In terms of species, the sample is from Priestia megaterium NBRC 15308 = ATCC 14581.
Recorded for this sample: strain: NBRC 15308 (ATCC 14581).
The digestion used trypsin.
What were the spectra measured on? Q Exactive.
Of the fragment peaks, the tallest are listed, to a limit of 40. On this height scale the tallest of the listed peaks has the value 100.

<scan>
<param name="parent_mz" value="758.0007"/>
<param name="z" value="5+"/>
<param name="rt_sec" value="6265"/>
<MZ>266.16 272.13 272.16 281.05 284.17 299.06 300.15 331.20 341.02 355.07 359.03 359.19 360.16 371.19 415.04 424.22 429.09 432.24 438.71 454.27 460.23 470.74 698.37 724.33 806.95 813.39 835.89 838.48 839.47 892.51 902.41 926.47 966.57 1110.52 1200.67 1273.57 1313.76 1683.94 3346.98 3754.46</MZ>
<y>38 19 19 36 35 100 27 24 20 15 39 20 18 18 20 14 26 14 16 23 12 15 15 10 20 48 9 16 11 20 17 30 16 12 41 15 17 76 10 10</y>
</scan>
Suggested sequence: TSGITPDFVAGHSLGEYSALVAAEVLSFKDAVVAVHK, 90%
Modified residues: none | Formula: C172H269N43O53 | Bond coverage: 11 of 36 | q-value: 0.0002 | Source protein: Malonyl CoA-acyl carrier protein transacylase (fabD, A0A0B6AIH1) | Residues: 79-115
Peaks accounted for: y2-H2O (266.16); GIT internal (272.16); y2 (284.17); LGE internal (300.15); a4 (331.20); b4 (359.19); PDF internal (360.16); VAAE internal (371.19); a5 (432.24); y4 (454.27); b5 (460.23); y15++ (806.95); y8 (838.48); y24+++ (839.47); y9 (966.57); y11 (1200.67); y12 (1313.76); y16 (1683.94)